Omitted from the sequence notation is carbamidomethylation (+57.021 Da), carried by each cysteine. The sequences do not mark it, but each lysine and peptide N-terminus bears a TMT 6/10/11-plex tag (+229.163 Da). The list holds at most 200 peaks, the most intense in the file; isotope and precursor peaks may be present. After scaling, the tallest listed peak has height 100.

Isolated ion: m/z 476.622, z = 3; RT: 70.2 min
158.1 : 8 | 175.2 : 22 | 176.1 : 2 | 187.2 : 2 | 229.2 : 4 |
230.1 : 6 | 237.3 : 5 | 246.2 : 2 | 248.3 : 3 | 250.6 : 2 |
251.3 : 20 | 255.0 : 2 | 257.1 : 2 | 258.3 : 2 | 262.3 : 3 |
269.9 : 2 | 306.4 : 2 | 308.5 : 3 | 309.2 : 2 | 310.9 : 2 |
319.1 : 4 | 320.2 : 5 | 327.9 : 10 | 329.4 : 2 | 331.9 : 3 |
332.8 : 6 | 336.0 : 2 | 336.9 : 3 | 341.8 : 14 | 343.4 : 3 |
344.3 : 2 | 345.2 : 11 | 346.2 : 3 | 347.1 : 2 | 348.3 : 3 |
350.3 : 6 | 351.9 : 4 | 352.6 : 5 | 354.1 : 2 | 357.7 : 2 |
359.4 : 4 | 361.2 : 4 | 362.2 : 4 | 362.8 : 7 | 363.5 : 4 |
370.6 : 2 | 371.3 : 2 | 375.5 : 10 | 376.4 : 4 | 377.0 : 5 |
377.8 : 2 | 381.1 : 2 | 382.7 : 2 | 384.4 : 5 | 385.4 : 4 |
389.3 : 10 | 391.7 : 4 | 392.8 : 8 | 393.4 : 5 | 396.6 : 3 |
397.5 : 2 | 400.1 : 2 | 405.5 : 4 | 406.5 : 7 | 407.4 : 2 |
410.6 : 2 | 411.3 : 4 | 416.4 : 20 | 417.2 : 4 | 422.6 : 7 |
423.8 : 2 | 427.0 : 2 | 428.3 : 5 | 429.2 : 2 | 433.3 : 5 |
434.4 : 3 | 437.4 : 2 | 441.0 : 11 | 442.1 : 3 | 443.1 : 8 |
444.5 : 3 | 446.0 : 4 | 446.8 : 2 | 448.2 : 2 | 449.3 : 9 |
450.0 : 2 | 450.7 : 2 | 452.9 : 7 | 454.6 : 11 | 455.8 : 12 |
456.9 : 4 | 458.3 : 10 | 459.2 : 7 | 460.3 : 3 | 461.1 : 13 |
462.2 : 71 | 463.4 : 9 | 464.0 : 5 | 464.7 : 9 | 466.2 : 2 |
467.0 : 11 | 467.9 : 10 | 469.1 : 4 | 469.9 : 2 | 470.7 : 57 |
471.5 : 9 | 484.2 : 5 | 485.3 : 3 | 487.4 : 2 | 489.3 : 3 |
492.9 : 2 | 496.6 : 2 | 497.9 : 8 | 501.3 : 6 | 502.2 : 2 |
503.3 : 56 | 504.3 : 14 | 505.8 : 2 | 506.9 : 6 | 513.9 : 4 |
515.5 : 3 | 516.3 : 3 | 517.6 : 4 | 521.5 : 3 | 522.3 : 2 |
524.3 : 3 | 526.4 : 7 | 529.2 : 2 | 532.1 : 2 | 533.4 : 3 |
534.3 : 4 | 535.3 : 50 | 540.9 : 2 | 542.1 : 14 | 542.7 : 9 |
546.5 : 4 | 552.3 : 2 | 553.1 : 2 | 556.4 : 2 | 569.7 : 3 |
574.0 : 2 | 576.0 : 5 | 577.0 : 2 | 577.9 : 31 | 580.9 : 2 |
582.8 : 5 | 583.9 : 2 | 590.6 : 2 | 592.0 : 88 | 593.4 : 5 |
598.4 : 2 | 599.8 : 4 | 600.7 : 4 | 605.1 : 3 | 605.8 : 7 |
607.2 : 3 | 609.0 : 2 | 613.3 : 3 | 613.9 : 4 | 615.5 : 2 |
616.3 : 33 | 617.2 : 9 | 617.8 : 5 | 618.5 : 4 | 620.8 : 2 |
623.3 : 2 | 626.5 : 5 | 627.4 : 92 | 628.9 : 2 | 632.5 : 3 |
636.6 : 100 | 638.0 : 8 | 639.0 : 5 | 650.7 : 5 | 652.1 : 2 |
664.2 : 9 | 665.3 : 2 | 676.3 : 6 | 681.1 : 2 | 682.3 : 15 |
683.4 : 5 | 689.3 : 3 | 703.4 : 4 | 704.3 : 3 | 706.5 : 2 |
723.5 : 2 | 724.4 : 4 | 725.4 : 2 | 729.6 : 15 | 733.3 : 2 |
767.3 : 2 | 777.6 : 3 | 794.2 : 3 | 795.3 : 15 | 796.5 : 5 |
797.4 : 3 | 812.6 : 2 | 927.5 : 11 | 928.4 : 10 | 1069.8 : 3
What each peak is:
| m/z | ion |
|---|---|
| 158.1 | y1-NH3 |
| 175.2 | y1 |
| 251.3 | b2++ |
| 345.2 | b1 |
| 359.4 | y3 |
| 416.4 | y4 |
| 417.2 | y4 M+1 |
| 463.4 | b6++ |
| 464.7 | y9++ |
| 470.7 | prec-H2O+++ |
| 497.9 | b7-H2O++ |
| 501.3 | b2 |
| 502.2 | b2 M+1 |
| 503.3 | y5 |
| 504.3 | y5 M+1 |
| 535.3 | b8++ |
| 542.7 | y10++ |
| 592.0 | b9++ |
| 616.3 | y6 |
| 617.2 | y6 M+1 |
| 627.4 | b10++ |
| 729.6 | y7 |
| 927.5 | y9 |
Best candidate: DRPTIISGLAR [secure, 99%]
Modified residues: only the fixed ones
Chemical formula: C59[13C]4H111N18[15N]O18
Monoisotopic mass: 1426.8459 Da
Intensity explained: 38%
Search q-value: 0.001
From protein: Short-chain dehydrogenase (PAPYR_4391, A0ABQ8UKA2)
Neutral mass: 1426.844 Da
Order not fixed by the main ion series: P3-T4

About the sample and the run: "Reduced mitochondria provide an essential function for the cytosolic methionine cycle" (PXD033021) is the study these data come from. Source species: Paratrimastix pyriformis. Sample details: material: cells; tmt channels: differential centrifugation subcellular fractions (LOPIT). enzyme=trypsin. Instrument and fragmentation method: Orbitrap Fusion, CID. Low-resolution MS/MS; allow 0.5 m/z on fragment masses.